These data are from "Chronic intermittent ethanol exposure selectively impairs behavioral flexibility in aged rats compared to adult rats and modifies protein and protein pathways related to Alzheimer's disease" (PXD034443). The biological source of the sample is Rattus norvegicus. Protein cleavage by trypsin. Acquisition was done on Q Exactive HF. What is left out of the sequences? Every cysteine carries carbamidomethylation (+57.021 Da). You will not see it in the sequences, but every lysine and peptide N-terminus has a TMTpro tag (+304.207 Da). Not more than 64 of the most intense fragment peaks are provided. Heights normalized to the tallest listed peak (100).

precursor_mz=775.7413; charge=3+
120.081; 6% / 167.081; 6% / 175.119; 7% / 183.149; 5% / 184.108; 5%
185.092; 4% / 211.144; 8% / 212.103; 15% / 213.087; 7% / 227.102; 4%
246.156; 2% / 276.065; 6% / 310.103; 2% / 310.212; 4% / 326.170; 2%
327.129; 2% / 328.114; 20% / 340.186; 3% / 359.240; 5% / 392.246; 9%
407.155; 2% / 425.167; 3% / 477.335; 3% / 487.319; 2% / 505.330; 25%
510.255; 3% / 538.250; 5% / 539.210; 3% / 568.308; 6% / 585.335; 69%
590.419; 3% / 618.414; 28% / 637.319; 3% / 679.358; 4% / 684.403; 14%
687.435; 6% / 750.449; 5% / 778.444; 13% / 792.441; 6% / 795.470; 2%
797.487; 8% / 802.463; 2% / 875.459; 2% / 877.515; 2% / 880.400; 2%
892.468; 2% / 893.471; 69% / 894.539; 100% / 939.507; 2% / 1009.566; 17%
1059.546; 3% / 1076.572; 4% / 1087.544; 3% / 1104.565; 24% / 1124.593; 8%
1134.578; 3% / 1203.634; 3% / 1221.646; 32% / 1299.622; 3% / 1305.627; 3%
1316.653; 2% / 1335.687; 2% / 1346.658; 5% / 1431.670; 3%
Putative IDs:
1. SLLCDPNPDDPLVPEIAR [near certain]
Mods: only the fixed ones
Molecular formula: C95[13C]7H166N24[15N]2O33S
Precursor error: +0.6 ppm
Matched intensity: 91%
Bonds covered: 16 of 17
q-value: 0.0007
Precursor neutral mass: 2324.202 Da
Cleavage: one end was not made by the enzyme
Peak identities:
120.081; 6% <?> / 167.081; 6% <?> / 175.119; 7% <y1> / 183.149; 5% <internal-PL-CO> / 184.108; 5% <internal-PN-CO>
185.092; 4% <internal-DP-CO> / 211.144; 8% <internal-PL> / 212.103; 15% <internal-PN> / 213.087; 7% <internal-DP> / 227.102; 4% <internal-PE>
246.156; 2% <y2> / 276.065; 6% <internal-CD> / 310.103; 2% <?> / 310.212; 4% <internal-PLV> / 326.170; 2% <internal-DPL>
327.129; 2% <internal-DPN> / 328.114; 20% <internal-PDD> / 340.186; 3% <internal-PEI> / 359.240; 5% <y3> / 392.246; 9% <b1>
407.155; 2% <?> / 425.167; 3% <internal-PDDP> / 477.335; 3% <a2> / 487.319; 2% <b2-H2O> / 505.330; 25% <b2>
510.255; 3% <?> / 538.250; 5% <internal-PDDPL> / 539.210; 3% <internal-PNPDD> / 568.308; 6% <y5-NH3> / 585.335; 69% <y5>
590.419; 3% <a3> / 618.414; 28% <b3> / 637.319; 3% <internal-PDDPLV> / 679.358; 4% <?> / 684.403; 14% <y6>
687.435; 6% <?> / 750.449; 5% <a4> / 778.444; 13% <b4> / 792.441; 6% <?> / 795.470; 2% <?>
797.487; 8% <y7> / 802.463; 2% <?> / 875.459; 2% <b5-H2O> / 877.515; 2% <y8-NH3> / 880.400; 2% <?>
892.468; 2% <?> / 893.471; 69% <b5> / 894.539; 100% <y8> / 939.507; 2% <?> / 1009.566; 17% <y9>
1059.546; 3% <?> / 1076.572; 4% <a7> / 1087.544; 3% <b7-NH3> / 1104.565; 24% <b7> / 1124.593; 8% <y10>
1134.578; 3% <?> / 1203.634; 3% <y11-H2O> / 1221.646; 32% <y11> / 1299.622; 3% <b9-NH3> / 1305.627; 3% <?>
1316.653; 2% <b9> / 1335.687; 2% <y12> / 1346.658; 5% <?> / 1431.670; 3% <b10>